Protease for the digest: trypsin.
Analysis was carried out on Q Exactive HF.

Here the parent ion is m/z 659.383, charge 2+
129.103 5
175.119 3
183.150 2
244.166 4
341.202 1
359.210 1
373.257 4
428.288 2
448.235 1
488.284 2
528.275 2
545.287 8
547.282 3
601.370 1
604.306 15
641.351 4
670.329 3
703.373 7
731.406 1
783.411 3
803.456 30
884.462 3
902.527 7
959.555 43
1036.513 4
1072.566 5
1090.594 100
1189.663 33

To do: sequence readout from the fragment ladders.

The uncharged mass of the precursor at m/z 659.383 (2+) is 1316.751 Da.

Series: y; read from: C-terminus; start: water plus a proton (19.018):
y1 175.119: +156.101 = R
y3 373.257: +198.138 = maybe V + V
y4 488.284: +115.027 = D
y5 601.370: +113.086 = L/I
y7 803.456: +202.086 = a gap that fits A + M, or T + T (order open)
y8 902.527: +99.071 = V
y9 959.555: +57.028 = G
y10 1090.594: +131.039 = M
y11 1189.663: +99.069 = V
Going from the last y ion to the whole peptide (MH+): 128.10 = K

Combined: KVMGV<202.086>LD<198.138>R. These steps give only the mass of each gap. Leu and Ile weigh the same, so both are written L.

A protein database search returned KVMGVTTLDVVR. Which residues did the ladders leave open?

- TT: calculated 202.095, observed 202.086
- VV: calculated 198.137, observed 198.138
Calculated mass 1316.749 Da; observed 1316.751 Da.

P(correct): 0.99
Fragment ions:
175.119: y1+
341.202: b3-H2O+
359.210: b3+
373.257: y3+
488.284: y4+
601.370: y5+
803.456: y7+
902.527: y8+
959.555: y9+
1090.594: y10+
1189.663: y11+